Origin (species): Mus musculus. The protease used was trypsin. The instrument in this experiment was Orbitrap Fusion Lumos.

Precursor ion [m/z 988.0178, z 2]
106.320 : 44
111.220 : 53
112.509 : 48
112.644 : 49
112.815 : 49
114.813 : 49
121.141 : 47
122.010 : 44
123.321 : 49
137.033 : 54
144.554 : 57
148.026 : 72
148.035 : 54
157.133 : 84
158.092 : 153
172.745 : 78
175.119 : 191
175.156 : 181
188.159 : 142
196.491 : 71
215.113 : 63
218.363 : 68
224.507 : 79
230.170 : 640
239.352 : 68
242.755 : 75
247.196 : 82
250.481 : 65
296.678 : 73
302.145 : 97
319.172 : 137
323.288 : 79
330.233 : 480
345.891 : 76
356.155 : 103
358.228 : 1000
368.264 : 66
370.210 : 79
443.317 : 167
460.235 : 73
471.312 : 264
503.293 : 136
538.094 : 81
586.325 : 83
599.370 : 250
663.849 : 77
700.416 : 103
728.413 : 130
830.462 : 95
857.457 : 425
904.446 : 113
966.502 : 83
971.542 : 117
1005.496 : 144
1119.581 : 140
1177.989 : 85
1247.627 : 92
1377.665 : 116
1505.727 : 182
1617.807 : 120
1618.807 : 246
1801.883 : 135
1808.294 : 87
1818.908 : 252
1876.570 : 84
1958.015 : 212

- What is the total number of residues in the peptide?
  16 amino acid residues.

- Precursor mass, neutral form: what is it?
  M = (m/z − 1.00728) × 2 = 1974.021 Da.

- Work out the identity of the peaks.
  175.119 → y1 +R
319.172 → y3 +SG
503.293 → y5 +AL
904.446 → y9
1005.496 → y10 +T
1247.627 → y12 +EI
1617.807 → y15 +IQE
358.228 → b1 +(+229.16)-Q
471.312 → b2 +I
599.370 → b3 +Q
728.413 → b4 +E
857.457 → b5 +E
158.092 → y1-17
215.113 → y2-17
302.145 → y3-17
330.233 → a1
443.317 → a2
700.416 → a4
230.170 → tag ion

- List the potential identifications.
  {"(+229.16)-QIQEEITGNTEALSGR": "firm"}